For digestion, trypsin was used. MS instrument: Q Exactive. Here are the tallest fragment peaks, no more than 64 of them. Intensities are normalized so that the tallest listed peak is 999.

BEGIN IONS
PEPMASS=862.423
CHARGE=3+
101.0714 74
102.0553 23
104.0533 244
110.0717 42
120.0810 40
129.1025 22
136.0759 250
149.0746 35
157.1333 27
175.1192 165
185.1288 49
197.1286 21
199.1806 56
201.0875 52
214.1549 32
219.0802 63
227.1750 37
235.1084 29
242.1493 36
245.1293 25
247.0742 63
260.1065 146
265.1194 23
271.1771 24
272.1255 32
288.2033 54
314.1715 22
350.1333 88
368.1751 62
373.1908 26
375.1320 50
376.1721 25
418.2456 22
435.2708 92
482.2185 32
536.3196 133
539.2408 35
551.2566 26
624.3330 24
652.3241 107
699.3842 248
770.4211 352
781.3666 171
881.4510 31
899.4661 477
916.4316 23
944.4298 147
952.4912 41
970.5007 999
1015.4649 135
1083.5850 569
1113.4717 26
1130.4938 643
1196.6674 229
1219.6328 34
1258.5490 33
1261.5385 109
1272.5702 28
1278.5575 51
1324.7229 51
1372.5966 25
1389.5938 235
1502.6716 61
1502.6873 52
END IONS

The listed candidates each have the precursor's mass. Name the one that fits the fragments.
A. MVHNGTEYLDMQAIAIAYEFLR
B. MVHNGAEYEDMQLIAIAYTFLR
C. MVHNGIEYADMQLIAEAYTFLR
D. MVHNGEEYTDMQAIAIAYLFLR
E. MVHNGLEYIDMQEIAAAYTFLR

Best fit: C
For the b and y ions, the match counts are 6 for A, 9 for B, 22 for C, 6 for D and 12 for E.

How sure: 99%
Annotation: y1 175.1192; y2 288.2033; y3 435.2708; y4 536.3196; y5 699.3842; y6 770.4211; y7 899.4661; y8 970.5007; y9 1083.5850; y10 1196.6674; y11 1324.7229; b3 368.1751; b4 482.2185; b5 539.2408; b6 652.3241; b7 781.3666; b8 944.4298; b9 1015.4649; b10 1130.4938; b11 1261.5385; b12 1389.5938; b13 1502.6716; y2-NH3 271.1771; y3-NH3 418.2456; y7-H2O 881.4510; y8-H2O 952.4912; b10-NH3 1113.4717; a6 624.3330; a8 916.4316; int(IA-CO) 157.1333; int(IA) 185.1288; int(LI-CO) 199.1806; int(AE) 201.0875; int(QL-CO) 214.1549; int(DM-CO) 219.0802; int(LI) 227.1750; int(YA) 235.1084; int(QL) 242.1493; int(DM) 247.0742; int(MQ) 260.1065; int(YT) 265.1194; int(AEA) 272.1255; int(IAE) 314.1715; int(YAD) 350.1333; int(MQL) 373.1908; int(DMQ) 375.1320; imm(Q) 101.0714; imm(E) 102.0553; imm(M) 104.0533; imm(H) 110.0717; imm(F) 120.0810; imm(Y) 136.0759